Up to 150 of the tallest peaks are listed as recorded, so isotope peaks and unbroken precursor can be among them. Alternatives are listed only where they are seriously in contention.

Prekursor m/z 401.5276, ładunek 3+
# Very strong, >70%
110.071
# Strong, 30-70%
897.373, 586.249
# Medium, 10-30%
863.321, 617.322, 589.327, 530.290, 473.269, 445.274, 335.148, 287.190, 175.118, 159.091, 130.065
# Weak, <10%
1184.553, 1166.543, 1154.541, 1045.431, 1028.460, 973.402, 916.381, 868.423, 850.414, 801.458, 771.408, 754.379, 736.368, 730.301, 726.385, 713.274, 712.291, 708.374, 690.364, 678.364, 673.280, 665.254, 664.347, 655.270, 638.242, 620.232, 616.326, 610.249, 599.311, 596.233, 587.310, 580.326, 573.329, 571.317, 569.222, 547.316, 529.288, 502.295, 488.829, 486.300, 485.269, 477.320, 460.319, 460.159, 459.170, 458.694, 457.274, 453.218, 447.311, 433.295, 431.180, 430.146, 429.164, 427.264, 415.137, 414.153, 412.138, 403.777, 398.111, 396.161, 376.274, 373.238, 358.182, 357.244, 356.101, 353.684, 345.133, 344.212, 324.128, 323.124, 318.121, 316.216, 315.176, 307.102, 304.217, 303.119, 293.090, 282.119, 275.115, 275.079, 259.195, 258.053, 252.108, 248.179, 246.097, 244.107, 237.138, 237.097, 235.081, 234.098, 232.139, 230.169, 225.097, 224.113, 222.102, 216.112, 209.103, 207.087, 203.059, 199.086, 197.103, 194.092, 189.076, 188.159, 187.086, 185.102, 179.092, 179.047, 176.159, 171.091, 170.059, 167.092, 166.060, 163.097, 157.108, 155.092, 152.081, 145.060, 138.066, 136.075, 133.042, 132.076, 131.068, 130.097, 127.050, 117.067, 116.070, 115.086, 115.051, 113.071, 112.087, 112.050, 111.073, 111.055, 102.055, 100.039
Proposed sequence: [TMT6plex]-GWGSHNC[Carbamidomethyl]R
How sure: 0.99
Monoisotopic mass: 1201.5614 Da | Share of listed intensity explained: 66% | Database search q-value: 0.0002 | Source protein: SRCR domain-containing protein (NEMVEDRAFT_v1g48576, A7T4M7) | Protein's organism: Nematostella vectensis | Precursor neutral mass: 1201.561 Da | Residues the ladder does not order: none
Peaks accounted for: 175.118 is y1, 335.148 is y2, 225.097 is y3 2+, 586.249 is y4, 673.280 is y5, 730.301 is y6, 244.107 is y6 3+, 916.381 is y7, 458.694 is y7 2+, 287.190 is b1, 473.269 is b2, 530.290 is b3, 617.322 is b4, 754.379 is b5, 868.423 is b6, 1028.460 is b7, 157.108 is y1-H2O, 318.121 is y2-NH3, 431.180 is y3-H2O, 569.222 is y4-NH3, 655.270 is y5-H2O, 712.291 is y6-H2O, 713.274 is y6-NH3, 599.311 is b4-H2O, 736.368 is b5-H2O, 850.414 is b6-H2O, 259.195 is a1, 445.274 is a2, 502.295 is a3, 589.327 is a4, 726.385 is a5, 127.050 is internal GS-H2O, 145.060 is internal GS, 224.113 is internal HN-CO, 252.108 is internal HN, 275.079 is internal NC[Carbamidomethyl], 282.119 is internal GSH, 396.161 is internal GSHN, 412.138 is internal HNC[Carbamidomethyl], 110.071 is Imm-H, 112.087 is Imm-R-NH3, 133.042 is Imm-C(cam), 159.091 is Imm-W, 230.169 is tag ion, 111.073 is Imm-H isotope

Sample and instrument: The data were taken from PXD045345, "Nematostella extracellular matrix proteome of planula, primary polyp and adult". The sample material stems from Nematostella vectensis. Experimental condition: material: decellularized mesoglea (extracellular matrix). Digestion enzyme: trypsin. Data acquired on Q Exactive.